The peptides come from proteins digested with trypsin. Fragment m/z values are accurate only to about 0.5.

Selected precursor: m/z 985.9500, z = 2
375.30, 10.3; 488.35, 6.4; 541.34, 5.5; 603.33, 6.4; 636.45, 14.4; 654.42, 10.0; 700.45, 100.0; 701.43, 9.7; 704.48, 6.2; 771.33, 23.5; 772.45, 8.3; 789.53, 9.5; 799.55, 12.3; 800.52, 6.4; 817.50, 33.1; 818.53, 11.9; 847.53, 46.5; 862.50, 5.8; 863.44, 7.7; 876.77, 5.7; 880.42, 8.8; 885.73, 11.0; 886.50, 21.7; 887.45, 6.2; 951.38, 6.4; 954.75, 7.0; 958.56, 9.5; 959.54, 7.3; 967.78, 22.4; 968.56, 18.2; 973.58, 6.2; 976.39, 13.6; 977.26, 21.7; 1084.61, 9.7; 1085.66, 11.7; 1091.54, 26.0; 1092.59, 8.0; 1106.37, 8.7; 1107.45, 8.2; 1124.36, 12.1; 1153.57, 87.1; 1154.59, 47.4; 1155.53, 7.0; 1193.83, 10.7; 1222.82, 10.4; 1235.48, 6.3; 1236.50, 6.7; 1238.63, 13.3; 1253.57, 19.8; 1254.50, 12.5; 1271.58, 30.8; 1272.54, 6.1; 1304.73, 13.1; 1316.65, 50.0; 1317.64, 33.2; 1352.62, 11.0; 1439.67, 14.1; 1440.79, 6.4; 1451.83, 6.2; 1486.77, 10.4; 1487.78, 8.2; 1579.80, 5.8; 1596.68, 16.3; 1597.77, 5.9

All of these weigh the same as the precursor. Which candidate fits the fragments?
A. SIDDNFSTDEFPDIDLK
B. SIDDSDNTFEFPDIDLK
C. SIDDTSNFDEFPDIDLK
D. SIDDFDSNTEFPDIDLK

Best fit: C
In terms of matched b and y ions, the counts are 13 for A, 11 for B, 16 for C and 11 for D.

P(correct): 0.99
Peak identities:
mz,ion
375.30,y3
488.35,y4
603.33,y5
700.45,y6
847.53,y7
976.39,y8
1091.54,y9
1238.63,y10
1352.62,y11
1439.67,y12
771.33,y13^2+
880.42,b8
1124.36,b10
1271.58,b11
1596.68,b14
958.56,y8-H2O
862.50,b8-H2O
863.44,b8-NH3
1106.37,b10-H2O
1253.57,b11-H2O
1579.80,b14-NH3
701.43,y6 13C
1092.59,y9 13C
1272.54,b11 13C
1440.79,y12 13C
1597.77,b14 13C